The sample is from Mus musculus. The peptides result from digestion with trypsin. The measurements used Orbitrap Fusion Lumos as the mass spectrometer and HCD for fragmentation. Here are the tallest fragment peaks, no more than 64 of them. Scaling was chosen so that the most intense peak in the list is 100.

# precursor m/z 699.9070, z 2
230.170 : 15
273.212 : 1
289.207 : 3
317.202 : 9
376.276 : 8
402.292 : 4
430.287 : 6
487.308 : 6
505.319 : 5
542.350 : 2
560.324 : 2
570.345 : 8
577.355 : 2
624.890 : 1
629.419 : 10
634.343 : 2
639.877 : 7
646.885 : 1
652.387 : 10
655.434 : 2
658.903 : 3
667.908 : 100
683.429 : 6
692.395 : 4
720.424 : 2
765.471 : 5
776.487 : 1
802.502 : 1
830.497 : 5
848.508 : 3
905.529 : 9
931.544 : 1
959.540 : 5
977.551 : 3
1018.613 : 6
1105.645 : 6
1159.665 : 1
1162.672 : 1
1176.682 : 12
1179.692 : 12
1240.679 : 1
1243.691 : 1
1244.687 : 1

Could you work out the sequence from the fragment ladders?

At charge 2+, a precursor m/z of 699.9070 gives a neutral mass of 1397.799 Da.

From the C-terminus, the y series, with water plus one proton (19.018) as its origin:
y1 376.276: +357.258 = K(+229.16)
y2 505.319: +129.043 = E
y3 652.387: +147.068 = F
y4 765.471: +113.084 = L/I
Mass difference, last y ion to MH+: 633.34 = a gap (residues unknown)

b series, N-terminal residue first, counted from a proton (1.007):
b1 317.202: +316.195 = S with the terminal +229.16
b2 430.287: +113.085 = L/I
b3 487.308: +57.021 = G
b4 634.343: +147.035 = M(+15.99)

Answer: the peptide is (tmt)-SLGM(ox)IFEK(tmt), with calculated mass 1397.799 Da. The mass differences alone cannot distinguish L from I.

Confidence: firm
Fragment matches: 230.170: whole tag | 289.207: a1 | 317.202: b1 | 376.276: y1 | 402.292: a2 | 430.287: b2 | 487.308: b3 | 505.319: y2 | 570.345: b4-CH4SO | 634.343: b4 | 652.387: y3 | 667.908: p-CH4SO²⁺ | 683.429: b5-CH4SO | 765.471: y4 | 830.497: b6-CH4SO | 848.508: y5-CH4SO | 905.529: y6-CH4SO | 959.540: b7-CH4SO | 1018.613: y7-CH4SO